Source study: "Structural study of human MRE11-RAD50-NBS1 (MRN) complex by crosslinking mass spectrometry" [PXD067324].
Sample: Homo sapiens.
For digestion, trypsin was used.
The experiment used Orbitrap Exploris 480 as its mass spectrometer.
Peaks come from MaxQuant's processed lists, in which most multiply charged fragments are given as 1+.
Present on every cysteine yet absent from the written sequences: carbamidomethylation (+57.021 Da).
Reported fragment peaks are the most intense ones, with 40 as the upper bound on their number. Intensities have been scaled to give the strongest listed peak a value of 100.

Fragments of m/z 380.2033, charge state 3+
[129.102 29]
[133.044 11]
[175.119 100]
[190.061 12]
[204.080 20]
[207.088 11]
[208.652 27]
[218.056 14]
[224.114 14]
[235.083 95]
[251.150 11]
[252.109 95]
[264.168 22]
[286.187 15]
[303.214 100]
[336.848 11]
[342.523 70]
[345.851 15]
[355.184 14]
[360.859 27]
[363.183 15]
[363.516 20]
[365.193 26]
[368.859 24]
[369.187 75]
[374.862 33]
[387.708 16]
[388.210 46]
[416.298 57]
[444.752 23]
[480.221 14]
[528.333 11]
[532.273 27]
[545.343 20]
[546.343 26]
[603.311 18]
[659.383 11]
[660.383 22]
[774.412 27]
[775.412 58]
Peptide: NHIN(+0.98)NELKR, probability 0.98
Modified residues: deamidation on N4; Calculated monoisotopic mass: 1137.5891 Da; Precursor mass error: -0.9 ppm; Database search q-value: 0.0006; From protein: DNA repair protein RAD50 (RAD50, Q92878); Protein positions: 609-617; Taxon: Homo sapiens; Precursor neutral mass: 1137.588 Da
Peak assignments: 303.214 [y2], 175.119 [y1], 235.083 [b2-NH3], 252.109 [b2], 416.298 [y3], 208.652 [y3 2+], 774.412 [y6], 365.193 [b3], 264.168 [y4-H2O 2+], 545.343 [y4], 387.708 [y6 2+], 286.187 [y2-NH3], 480.221 [b4], 224.114 [a2], 659.383 [y5], 251.150 [internal-HI]